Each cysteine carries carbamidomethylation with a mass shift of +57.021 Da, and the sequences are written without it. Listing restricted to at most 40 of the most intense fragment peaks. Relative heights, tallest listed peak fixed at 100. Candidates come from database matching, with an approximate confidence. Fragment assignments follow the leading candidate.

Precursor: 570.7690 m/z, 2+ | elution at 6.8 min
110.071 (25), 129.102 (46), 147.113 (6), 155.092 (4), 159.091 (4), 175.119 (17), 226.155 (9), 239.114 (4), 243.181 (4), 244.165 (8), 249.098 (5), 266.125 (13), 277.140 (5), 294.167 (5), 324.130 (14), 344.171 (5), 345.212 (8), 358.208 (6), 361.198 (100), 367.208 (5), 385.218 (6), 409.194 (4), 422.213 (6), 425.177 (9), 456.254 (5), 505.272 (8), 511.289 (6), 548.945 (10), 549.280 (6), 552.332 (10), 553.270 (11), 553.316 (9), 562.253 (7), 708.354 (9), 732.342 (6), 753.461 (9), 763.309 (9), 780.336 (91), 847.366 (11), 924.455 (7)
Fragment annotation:
110.071 → imm H
159.091 → imm W
175.119 → y1
277.140 → b2-NH3
294.167 → b2
344.171 → y2-NH3
361.198 → y2
409.194 → b3
562.253 → prec-NH3²⁺
732.342 → y6
763.309 → b7-NH3
780.336 → b7
847.366 → y7
Possible peptides:
1. HRDAQGDWR (99%)
Mods: none
Molecular formula: C47H69N19O15
Theoretical neutral mass: 1139.5221 Da
Precursor error: +1.2 ppm
Matched intensity: 54%
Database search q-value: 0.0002
Protein's organism: Homo sapiens
Precursor neutral mass: 1139.523 Da
Residues whose order the peaks leave open: H1-R2, A4-D7

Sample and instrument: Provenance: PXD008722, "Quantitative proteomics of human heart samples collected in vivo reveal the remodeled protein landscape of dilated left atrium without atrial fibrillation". Source species: Homo sapiens. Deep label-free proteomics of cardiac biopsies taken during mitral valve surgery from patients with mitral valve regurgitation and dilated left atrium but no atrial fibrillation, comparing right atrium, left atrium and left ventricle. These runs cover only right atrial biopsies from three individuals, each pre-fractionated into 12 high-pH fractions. Recorded for this sample: material: right atrium biopsy; clinical group: mitral valve regurgitation; fraction: 9. Proteins were subjected to digestion with trypsin. MS2 spectra: HCD, acquired on Q Exactive.